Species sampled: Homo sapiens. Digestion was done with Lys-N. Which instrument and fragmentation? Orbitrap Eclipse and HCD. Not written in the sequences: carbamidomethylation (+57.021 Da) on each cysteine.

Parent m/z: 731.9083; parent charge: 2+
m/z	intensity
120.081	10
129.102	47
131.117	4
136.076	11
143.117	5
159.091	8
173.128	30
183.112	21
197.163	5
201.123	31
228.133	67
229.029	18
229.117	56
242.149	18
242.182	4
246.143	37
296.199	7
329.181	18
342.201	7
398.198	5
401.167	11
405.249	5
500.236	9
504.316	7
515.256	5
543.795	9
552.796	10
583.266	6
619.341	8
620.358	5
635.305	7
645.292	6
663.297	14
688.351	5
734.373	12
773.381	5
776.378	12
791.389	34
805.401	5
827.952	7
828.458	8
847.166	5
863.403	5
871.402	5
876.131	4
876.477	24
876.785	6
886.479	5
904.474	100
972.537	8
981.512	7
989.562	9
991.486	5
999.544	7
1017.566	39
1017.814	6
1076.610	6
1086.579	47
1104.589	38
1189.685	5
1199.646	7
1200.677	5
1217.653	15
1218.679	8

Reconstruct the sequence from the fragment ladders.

The 2+ precursor at m/z 731.9083 corresponds to a neutral mass of 1461.802 Da.

Take a proton (1.007) as the start and read the b series from the N-terminus:
b2 242.182: +241.175 = a gap consistent with K + L/I
b3 405.249: +163.067 = Y
b4 504.316: +99.067 = V
b5 619.341: +115.025 = D
b6 734.373: +115.032 = D
b7 791.389: +57.016 = G
b8 904.474: +113.085 = L/I
b9 1017.566: +113.092 = L/I
b10 1104.589: +87.023 = S
What remains between the final b ion and the whole peptide (MH+, less water)? 340.21 = an open gap

These steps get as far as (241.175 Da)YVDDGLLS(340.21 Da), leaving the gaps open. Mass does not tell L from I, so L stands for either.

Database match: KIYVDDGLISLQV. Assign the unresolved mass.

241.175 Da is KI, whose residues add up to 241.179.
340.21 Da is LQV, whose residues add up to 340.211.
Its calculated mass is 1461.808 Da, and the precursor gives 1461.802.

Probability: 0.99
Peak assignments:
m/z 904.474: b8
m/z 228.133: y2-H2O
m/z 229.117: y2-NH3
m/z 1086.579: b10-H2O
m/z 1017.566: b9
m/z 1104.589: b10
m/z 246.143: y2
m/z 791.389: b7
m/z 201.123: internal-IS
m/z 173.128: internal-IS-CO
m/z 876.477: a8
m/z 183.112: internal-IS-H2O
m/z 329.181: internal-SLQ
m/z 242.149: internal-LQ
m/z 734.373: b6
m/z 136.076: imm(Y)
m/z 401.167: internal-DDGL
m/z 552.796: b10²⁺
m/z 543.795: b10-H2O²⁺
m/z 989.562: a9
m/z 619.341: b5
m/z 342.201: y3-NH3
m/z 999.544: b9-H2O
m/z 504.316: b4
m/z 773.381: b7-H2O
m/z 405.249: b3
m/z 242.182: b2